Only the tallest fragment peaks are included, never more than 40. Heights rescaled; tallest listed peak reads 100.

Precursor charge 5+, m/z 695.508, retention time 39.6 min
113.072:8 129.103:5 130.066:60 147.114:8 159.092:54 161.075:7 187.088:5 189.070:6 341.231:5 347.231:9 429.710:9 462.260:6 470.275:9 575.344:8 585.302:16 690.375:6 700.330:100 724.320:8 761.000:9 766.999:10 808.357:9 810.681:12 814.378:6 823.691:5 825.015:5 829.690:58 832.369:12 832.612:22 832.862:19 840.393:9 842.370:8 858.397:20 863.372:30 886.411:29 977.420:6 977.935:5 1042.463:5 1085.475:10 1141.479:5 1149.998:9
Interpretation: RLAEDDWTGMESEEENKKDDEEM[Oxidation]DIDTVK (confidence 80%) / RLAEDDWTGM[Oxidation]ESEEENKKDDEEMDIDTVK (confidence 20%)
The peaks do not settle the modification site.
Organism: Homo sapiens
Peak assignments for the first candidate: 129.103 (y1-H2O) | 147.114 (y1) | 159.092 (immonium W) | 161.075 (internal GM-CO) | 189.070 (internal GM) | 341.231 (b3) | 347.231 (y3) | 462.260 (y4) | 470.275 (b4) | 575.344 (y5) | 585.302 (b5) | 690.375 (y6) | 700.330 (b6) | 766.999 (y19+++) | 810.681 (y20+++) | 829.690 (y21+++) | 863.372 (y22+++) | 886.411 (b7) | 1085.475 (y18++) | 1141.479 (y19-NH3++) | 1149.998 (y19++)

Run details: The sample was prepared from Homo sapiens. Proteins were cut into peptides with trypsin. Fragmentation technique: HCD.